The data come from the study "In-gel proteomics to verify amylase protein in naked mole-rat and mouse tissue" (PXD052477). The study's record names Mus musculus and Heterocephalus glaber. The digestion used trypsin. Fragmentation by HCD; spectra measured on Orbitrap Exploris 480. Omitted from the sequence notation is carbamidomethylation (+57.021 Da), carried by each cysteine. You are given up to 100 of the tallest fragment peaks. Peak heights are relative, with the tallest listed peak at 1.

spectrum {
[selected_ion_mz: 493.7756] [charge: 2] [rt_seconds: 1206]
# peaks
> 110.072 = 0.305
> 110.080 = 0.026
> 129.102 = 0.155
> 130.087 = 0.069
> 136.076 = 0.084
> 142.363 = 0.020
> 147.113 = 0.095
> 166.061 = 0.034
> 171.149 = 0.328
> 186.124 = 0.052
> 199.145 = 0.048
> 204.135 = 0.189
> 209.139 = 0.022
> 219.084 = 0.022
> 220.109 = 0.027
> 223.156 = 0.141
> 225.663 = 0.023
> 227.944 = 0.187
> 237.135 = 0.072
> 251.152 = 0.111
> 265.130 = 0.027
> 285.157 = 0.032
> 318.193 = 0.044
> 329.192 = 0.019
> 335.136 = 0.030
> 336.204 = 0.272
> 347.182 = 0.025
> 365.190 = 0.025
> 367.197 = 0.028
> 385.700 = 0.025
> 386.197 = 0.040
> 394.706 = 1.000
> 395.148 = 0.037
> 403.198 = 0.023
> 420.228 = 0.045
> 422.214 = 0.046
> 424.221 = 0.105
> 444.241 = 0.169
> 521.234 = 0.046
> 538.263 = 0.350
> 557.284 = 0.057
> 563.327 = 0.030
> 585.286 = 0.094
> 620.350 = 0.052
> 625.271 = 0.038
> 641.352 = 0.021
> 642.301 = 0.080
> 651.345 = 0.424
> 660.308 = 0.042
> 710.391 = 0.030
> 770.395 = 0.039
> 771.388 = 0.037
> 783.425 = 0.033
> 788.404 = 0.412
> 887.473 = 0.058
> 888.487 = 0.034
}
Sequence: VVHINGYGK (99%)
Chemical formula: C45H71N13O12
Monoisotopic mass: 985.5345 Da
Mass error: +2.2 ppm
Share of listed intensity explained: 83%
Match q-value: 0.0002
Protein's organism: Heterocephalus glaber
Observed mass: 985.537 Da
Order not fixed by the main ion series: none
Marked peaks: 110.072: immonium H, 129.102: y1-H2O+, 130.087: y1-NH3+, 136.076: immonium Y, 147.113: y1+, 171.149: a2+, 186.124: y2-H2O+, 199.145: b2+, 204.135: y2+, 209.139: VH-CO internal, 223.156: HI-CO internal, 237.135: VH internal, 251.152: HI internal, 285.157: ING internal, 318.193: b3-H2O+, 335.136: NGY internal, 336.204: b3+, 367.197: y3+, 386.197: y7-NH3++, 394.706: y7++, 422.214: HING internal, 424.221: y4+, 444.241: y8++, 521.234: y5-NH3+, 538.263: y5+, 563.327: b5+, 620.350: b6+, 651.345: y6+, 771.388: y7-NH3+, 783.425: b7+, 788.404: y7+, 887.473: y8+